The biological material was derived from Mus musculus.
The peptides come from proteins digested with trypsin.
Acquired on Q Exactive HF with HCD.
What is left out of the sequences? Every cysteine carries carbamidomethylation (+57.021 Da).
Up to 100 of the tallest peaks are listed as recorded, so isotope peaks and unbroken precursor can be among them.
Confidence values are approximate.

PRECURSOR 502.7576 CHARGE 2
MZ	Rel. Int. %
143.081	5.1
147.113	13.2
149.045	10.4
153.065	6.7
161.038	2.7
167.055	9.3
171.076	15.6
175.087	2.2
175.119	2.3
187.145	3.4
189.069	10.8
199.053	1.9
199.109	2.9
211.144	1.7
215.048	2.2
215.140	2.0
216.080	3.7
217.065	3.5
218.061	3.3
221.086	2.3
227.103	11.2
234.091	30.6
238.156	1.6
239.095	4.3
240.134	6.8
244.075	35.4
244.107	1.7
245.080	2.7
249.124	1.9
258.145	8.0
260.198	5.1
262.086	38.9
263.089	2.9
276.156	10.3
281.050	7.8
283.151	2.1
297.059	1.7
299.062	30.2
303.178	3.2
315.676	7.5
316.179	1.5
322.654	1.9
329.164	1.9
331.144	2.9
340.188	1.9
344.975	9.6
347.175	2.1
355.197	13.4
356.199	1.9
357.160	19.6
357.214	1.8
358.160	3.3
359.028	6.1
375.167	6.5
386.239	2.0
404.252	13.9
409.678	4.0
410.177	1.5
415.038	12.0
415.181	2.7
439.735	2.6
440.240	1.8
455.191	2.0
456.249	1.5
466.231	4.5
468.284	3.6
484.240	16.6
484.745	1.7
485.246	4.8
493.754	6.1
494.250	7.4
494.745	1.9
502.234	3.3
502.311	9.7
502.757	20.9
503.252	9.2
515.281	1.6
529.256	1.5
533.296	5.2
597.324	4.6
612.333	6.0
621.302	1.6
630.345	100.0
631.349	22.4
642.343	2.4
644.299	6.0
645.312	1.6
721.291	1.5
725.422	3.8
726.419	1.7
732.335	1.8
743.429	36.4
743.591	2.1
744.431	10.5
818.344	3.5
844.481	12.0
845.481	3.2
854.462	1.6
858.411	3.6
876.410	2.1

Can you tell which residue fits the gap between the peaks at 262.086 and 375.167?
A residue mass of 113.084, that of leucine or isoleucine (L/I), matches the observed gap of 113.081.

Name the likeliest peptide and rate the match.
1. CTLPEKEK [0.99]

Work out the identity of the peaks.
- 147.113: y1
- 187.145: internal TL-CO
- 199.109: internal PE-CO
- 211.144: internal LP
- 215.140: internal TL
- 227.103: internal PE
- 234.091: a2
- 244.075: b2-H2O
- 245.080: b2-H2O isotope
- 258.145: y2-H2O
- 262.086: b2
- 263.089: b2 isotope
- 276.156: y2
- 315.676: y5++
- 316.179: y5++ isotope
- 340.188: internal LPE
- 347.175: a3
- 355.197: internal PEK
- 356.199: internal PEK isotope
- 357.160: b3-H2O
- 358.160: b3-H2O isotope
- 375.167: b3
- 386.239: y3-H2O
- 404.252: y3
- 468.284: internal LPEK
- 484.240: internal PEKE
- 485.246: internal PEKE isotope
- 493.754: parent-H2O++
- 494.250: parent-NH3++
- 502.757: parent++
- 515.281: y4-H2O
- 533.296: y4
- 612.333: y5-H2O
- 630.345: y5
- 631.349: y5 isotope
- 725.422: y6-H2O
- 726.419: y6-H2O isotope
- 743.429: y6
- 744.431: y6 isotope
- 844.481: y7
- 845.481: y7 isotope
- 858.411: b7

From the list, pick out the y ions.
y1, y2, y3, y4, y5, y6 and y7.

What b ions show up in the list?
b2, b3 and b7.